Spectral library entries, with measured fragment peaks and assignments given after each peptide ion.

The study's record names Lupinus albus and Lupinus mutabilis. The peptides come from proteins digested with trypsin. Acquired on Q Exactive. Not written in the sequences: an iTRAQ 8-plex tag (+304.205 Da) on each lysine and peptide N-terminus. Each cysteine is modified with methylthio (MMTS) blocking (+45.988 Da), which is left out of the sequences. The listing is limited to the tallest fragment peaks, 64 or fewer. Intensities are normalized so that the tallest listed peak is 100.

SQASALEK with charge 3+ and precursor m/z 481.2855
102.059	14	?
129.099	16	?
136.078	7	?
139.089	11	?
141.087	15	?
143.105	21	?
145.107	28	?
147.112	10	?
149.119	12	?
153.111	34	?
157.123	19	?
159.087	15	?
161.113	6	?
163.111	11	?
175.121	6	?
185.121	7	?
188.126	5	?
201.184	45	?
203.186	14	?
205.193	17	?
215.135	13	?
219.196	38	?
221.180	16	?
223.203	23	?
243.135	9	LE internal
251.649	30	?
258.147	7	?
260.655	6	?
278.656	6	?
296.173	17	?
302.185	10	?
305.212	26	cleaved tag
322.192	9	?
330.685	49	?
339.686	12	?
352.207	7	?
366.204	9	?
374.233	29	y4-NH3++
392.242	26	b1
404.282	15	?
419.253	15	?
451.317	100	y1
475.311	9	?
492.306	6	a2
502.292	17	b2-H2O
515.286	6	?
520.302	59	b2
547.285	7	?
562.349	35	y2-H2O
580.359	87	y2
591.340	43	b3
603.375	8	?
650.379	6	a4
660.360	59	b4-H2O
678.370	38	b4
693.444	33	y3
703.396	5	?
706.341	6	?
721.412	14	a5
731.397	29	b5-H2O
749.407	69	b5
764.478	11	y4
851.515	8	y5
862.491	10	b6
Probability: 99%

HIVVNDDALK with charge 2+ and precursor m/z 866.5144
141.098	13	?
143.106	38	?
145.107	48	?
147.112	16	?
159.103	7	?
161.113	11	?
163.112	16	?
175.122	15	?
188.128	12	?
201.186	69	?
203.186	13	?
205.193	7	?
219.196	58	?
221.196	12	?
223.186	8	?
242.098	8	?
305.213	24	cleaved tag
376.248	9	?
401.288	5	?
414.278	27	a1
434.256	5	?
442.272	79	b1
451.319	56	y1
530.331	7	?
536.795	4	?
555.357	40	b2
564.402	11	y2
584.818	6	b8++
635.436	24	y3
654.425	32	b3
659.375	16	?
665.856	21	?
722.379	7	?
744.399	5	?
750.471	13	y4
753.493	17	b4
756.902	16	?
778.922	5	?
833.456	5	?
835.463	10	?
848.459	6	y5-NH3
857.479	25	?
959.489	6	?
979.535	15	y6
982.562	12	b6
1041.594	4	?
1072.581	11	?
1078.608	17	y7
1097.590	17	b7
1123.603	6	?
1168.631	13	b8
1177.673	25	y8
1187.646	5	?
1209.630	12	?
1281.710	17	b9
1290.757	23	y9
1299.723	7	?
1409.781	12	?
1427.800	100	?
1511.806	7	?
1513.827	20	?
1570.872	10	?
1584.841	8	?
1587.869	22	?
Probability: 99%

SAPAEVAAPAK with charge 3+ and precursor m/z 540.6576
102.058	13	?
136.076	9	?
141.103	16	AP-CO internal
143.104	14	?
145.106	18	?
147.109	6	?
149.119	2	?
153.108	3	?
159.100	4	?
161.110	6	?
163.112	10	?
169.099	12	AP internal
171.109	3	?
187.107	6	?
191.108	23	?
197.114	3	?
201.176	29	?
203.183	6	?
205.193	3	?
215.121	4	?
219.196	25	?
221.192	7	?
223.194	3	?
225.100	4	?
233.134	3	?
255.118	4	?
270.145	2	?
272.142	3	?
280.672	8	?
298.142	14	PAE internal
305.212	11	cleaved tag
310.207	40	y3++
316.186	7	?
323.219	5	?
345.728	3	y4++
374.234	4	?
380.712	21	?
388.268	2	?
392.245	10	b1
418.286	4	?
430.247	13	?
435.279	5	?
445.263	7	?
451.318	46	y1
463.282	37	b2
465.767	3	?
511.753	2	?
522.355	24	y2
532.341	3	a3
548.368	3	?
577.321	6	?
591.315	2	?
603.378	3	a4
619.408	67	y3
623.365	3	?
631.371	20	b4
670.330	6	?
690.446	11	y4
708.388	7	?
732.418	6	a5
760.412	100	b5
859.481	16	b6
930.521	12	b7
1001.554	7	b8
Probability: 99%

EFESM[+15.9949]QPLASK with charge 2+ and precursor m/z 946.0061
141.099	11	?
143.102	13	?
145.107	21	?
147.112	13	?
159.106	3	?
161.113	4	?
163.111	5	?
183.152	3	?
188.127	4	?
201.186	33	?
203.186	12	?
205.193	3	?
211.147	4	?
219.196	25	?
221.195	11	?
223.203	3	?
305.212	12	cleaved tag
320.167	3	?
376.248	16	?
420.238	9	?
434.254	32	b1
451.318	17	y1
538.349	16	y2
553.329	4	a2
571.311	7	?
581.322	13	b2
601.340	5	?
609.387	10	y3
634.371	3	?
681.382	5	?
710.365	17	b3
737.448	3	?
762.431	4	?
779.388	3	b4-H2O
797.394	11	b4
819.522	25	y5
880.434	7	b5-CH4SO
897.463	4	?
903.511	4	?
905.000	7	?
912.517	30	?
914.008	100	prec-CH4SO++
929.545	6	?
937.002	11	prec-H2O++
1008.489	18	b6-CH4SO
1072.492	16	b6
1117.644	5	y8-CH4SO
1181.648	3	y8
1218.625	5	b8-CH4SO
1282.627	6	b8
1289.657	5	?
1353.655	4	b9
1393.764	7	y10-CH4SO
1457.743	6	?
1504.791	3	?
1519.814	6	?
1522.807	21	?
1583.820	6	?
1586.797	19	?
1607.815	6	?
1671.821	5	?
1680.890	5	?
1683.897	4	?
1746.893	4	?
Probability: 99%

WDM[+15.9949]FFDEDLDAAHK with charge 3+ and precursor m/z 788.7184
102.058	16	?
141.099	14	?
143.106	17	?
145.107	20	?
159.109	23	?
173.130	37	?
187.108	26	?
195.079	13	?
198.090	35	?
201.154	62	?
203.174	13	?
213.091	33	?
219.196	24	?
221.196	10	?
229.121	33	?
266.144	9	?
294.692	38	y2++
305.212	22	cleaved tag
312.158	29	?
330.185	20	?
338.203	9	?
345.208	31	?
365.731	10	y4++
376.248	44	?
394.744	12	?
399.190	13	?
401.754	43	?
451.318	59	y1
465.783	15	?
475.316	14	?
479.787	11	y6++
489.332	29	?
491.285	17	b1
493.283	18	?
500.293	96	?
509.296	41	?
549.827	38	?
588.373	37	y2
604.357	27	?
606.316	25	b2
618.376	41	?
629.366	17	?
659.417	15	y3
675.396	68	?
689.414	100	?
730.451	14	y4
753.349	13	b3
767.384	36	prec-CH4SO+++
802.502	98	?
845.481	15	y5
900.427	13	b4
916.537	15	?
930.583	54	?
985.555	18	?
999.579	65	?
1003.565	12	?
1017.587	46	?
1047.496	10	b5
1098.664	25	?
1116.652	12	?
1245.695	19	?
1328.736	22	?
1342.579	10	?
1406.574	13	b8
Probability: 99%

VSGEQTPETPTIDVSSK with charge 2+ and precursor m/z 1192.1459
139.089	17	?
141.098	13	?
143.104	25	?
145.107	30	?
147.112	11	?
149.119	18	?
157.099	6	?
161.113	8	?
163.113	7	?
181.100	4	?
199.111	6	?
201.186	35	?
203.187	11	?
205.193	21	?
219.196	30	?
221.197	8	?
223.203	16	?
227.105	4	?
305.211	33	cleaved tag
328.157	11	?
376.285	13	a1
404.280	97	b1
407.194	8	?
427.222	15	?
434.256	8	?
451.318	32	y1
473.301	8	b2-H2O
491.312	21	b2
538.349	25	y2
548.331	10	b3
625.382	39	y3
677.376	43	b4
724.449	45	y4
777.440	8	a5
805.434	62	b5
839.477	34	y5
846.469	6	?
862.463	23	?
878.489	16	a6
888.470	31	b6-H2O
906.481	100	b6
932.483	6	?
1104.594	6	?
1132.577	30	b8
1150.658	72	y8
1162.096	12	?
1170.612	27	?
1173.611	17	?
1183.137	57	prec-H2O++
1205.632	6	a9
1215.609	17	b9-H2O
1233.625	47	b9
1251.709	19	y9
1431.724	10	b11
1459.788	8	y11-H2O
1477.802	86	y11
1544.821	10	b12
1578.845	19	y12
1659.827	25	b13
1706.899	8	y13
1758.891	12	b14
1980.013	28	y16
2061.031	8	?
2079.065	48	?
Probability: 99%